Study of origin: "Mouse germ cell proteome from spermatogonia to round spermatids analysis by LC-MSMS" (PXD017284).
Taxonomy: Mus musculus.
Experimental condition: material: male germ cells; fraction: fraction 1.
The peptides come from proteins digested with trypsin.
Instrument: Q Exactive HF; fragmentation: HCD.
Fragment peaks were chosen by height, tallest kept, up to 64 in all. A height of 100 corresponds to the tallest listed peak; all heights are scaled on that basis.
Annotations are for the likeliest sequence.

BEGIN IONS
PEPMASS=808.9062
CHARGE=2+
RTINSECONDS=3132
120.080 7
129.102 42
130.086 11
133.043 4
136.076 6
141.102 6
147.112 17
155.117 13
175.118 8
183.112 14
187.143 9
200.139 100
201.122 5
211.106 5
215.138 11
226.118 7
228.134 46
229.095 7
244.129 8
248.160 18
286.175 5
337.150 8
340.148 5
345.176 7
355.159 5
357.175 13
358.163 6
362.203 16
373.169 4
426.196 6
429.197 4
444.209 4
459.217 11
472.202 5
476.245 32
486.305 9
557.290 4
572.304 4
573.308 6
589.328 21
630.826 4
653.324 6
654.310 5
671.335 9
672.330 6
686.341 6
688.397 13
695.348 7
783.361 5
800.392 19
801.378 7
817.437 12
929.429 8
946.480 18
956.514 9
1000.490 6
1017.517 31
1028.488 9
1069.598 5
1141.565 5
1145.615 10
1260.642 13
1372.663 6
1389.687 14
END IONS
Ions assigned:
ion	m/z
y1+ +K	147.112
y2+ +T	248.160
y3+ +N	362.203
y4+ +N	476.245
y5+ +I	589.328
y6+ +V	688.397
y7+ +E	817.437
y8+ +E	946.480
y9+ +A	1017.517
y10+ +K	1145.615
y10++	573.308
y11+ +D	1260.642
y11++	630.826
y12+ +E	1389.687
y12++	695.348
b2+ +NI	228.134
b3+ +E	357.175
b4+ +D	472.202
b6+ +KA	671.335
b8+ +EE	929.429
b9+ +V	1028.488
b10+ +I	1141.565
y1-H2O+	129.102
y1-NH3+	130.086
y3-NH3+	345.176
y4-NH3+	459.217
y5-NH3+	572.304
y9-NH3+	1000.490
y12-NH3+	1372.663
y12-H2O++	686.341
b2-NH3+	211.106
b3-NH3+	340.148
b6-H2O+	653.324
b6-NH3+	654.310
a2+	200.139
a4+	444.209
internal-NN	229.095
internal-DK	244.129
internal-EDK-H2O	355.159
internal-EDK	373.169
internal-AEEV	429.197
Peptide candidates:
* NIEDKAEEVINNTK (prob. 99%)
Chemical formula: C67H113N19O27
Monoisotopic mass: 1615.8053 Da
Matched intensity: 76%
Bonds covered: 12 of 13
Protein match: Structural maintenance of chromosomes protein 4 (Smc4, Q8CG47)
Neutral mass: 1615.798 Da
Residues whose order the peaks leave open: N1-I2